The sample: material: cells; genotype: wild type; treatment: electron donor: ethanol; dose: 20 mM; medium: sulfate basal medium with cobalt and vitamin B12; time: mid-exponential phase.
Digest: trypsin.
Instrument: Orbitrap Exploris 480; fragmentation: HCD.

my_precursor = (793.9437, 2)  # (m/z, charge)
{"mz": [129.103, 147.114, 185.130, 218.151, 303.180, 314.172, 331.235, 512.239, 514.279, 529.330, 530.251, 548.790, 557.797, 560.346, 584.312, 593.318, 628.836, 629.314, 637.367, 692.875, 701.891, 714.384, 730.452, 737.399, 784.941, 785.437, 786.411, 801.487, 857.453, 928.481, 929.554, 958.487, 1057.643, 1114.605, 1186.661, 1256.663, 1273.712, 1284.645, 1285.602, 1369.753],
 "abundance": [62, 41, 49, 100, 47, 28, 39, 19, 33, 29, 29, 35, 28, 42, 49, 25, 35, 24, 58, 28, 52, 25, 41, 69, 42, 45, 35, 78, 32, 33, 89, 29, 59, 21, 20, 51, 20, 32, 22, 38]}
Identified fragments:
147.11  y1
218.15  y2
331.24  y3
560.35  y6
730.45  y8
801.49  y9
929.55  y10
1057.64  y11
529.33  y11++
1273.71  y13
637.37  y13++
701.89  y14++
737.40  y15++
185.13  b2
314.17  b3
530.25  b5
786.41  b7
857.45  b8
928.48  b9
514.28  b10++
1114.61  b11
557.80  b11++
593.32  b12++
1256.66  b13
628.84  b13++
1369.75  b14
129.10  y1-H2O
692.88  y14-H2O++
512.24  b5-H2O
548.79  b11-H2O++
584.31  b12-H2O++
784.94  precursor-H2O++
785.44  precursor-NH3++
Interpretation: IAESEKQAAVSAAIAK
Confidence: 0.99
Elemental formula: C68H119N19O24 | Calculated monoisotopic mass: 1585.8675 Da | Bond coverage: 14 of 15 | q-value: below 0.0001 | Neutral mass: 1585.873 Da